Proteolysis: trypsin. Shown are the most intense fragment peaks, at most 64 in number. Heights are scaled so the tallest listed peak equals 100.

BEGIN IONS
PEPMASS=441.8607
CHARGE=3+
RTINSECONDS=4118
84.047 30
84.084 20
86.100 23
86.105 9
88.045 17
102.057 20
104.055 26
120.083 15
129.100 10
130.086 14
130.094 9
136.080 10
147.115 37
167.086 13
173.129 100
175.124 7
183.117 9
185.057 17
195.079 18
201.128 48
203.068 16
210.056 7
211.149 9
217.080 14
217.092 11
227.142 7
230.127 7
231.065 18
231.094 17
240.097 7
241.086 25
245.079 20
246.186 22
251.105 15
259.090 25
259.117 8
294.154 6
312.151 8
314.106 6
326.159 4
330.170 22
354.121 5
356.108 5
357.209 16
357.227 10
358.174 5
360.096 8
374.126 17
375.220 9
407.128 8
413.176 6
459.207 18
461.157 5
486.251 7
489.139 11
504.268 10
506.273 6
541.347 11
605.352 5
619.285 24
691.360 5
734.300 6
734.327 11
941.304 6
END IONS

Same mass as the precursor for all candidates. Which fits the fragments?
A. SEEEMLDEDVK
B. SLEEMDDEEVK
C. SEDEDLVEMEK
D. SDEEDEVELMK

B (SLEEMDDEEVK).

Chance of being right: 99%
Matched peaks: [(147.115, "y1"), (246.186, "y2"), (375.220, "y3"), (504.268, "y4"), (619.285, "y5"), (734.327, "y6"), (201.128, "b2"), (330.170, "b3"), (459.207, "b4"), (130.086, "y1-17"), (357.209, "y3-18"), (486.251, "y4-18"), (183.117, "b2-18"), (312.151, "b3-18"), (173.129, "a2"), (86.100, "immonium L/I"), (102.057, "immonium E"), (104.055, "immonium M")]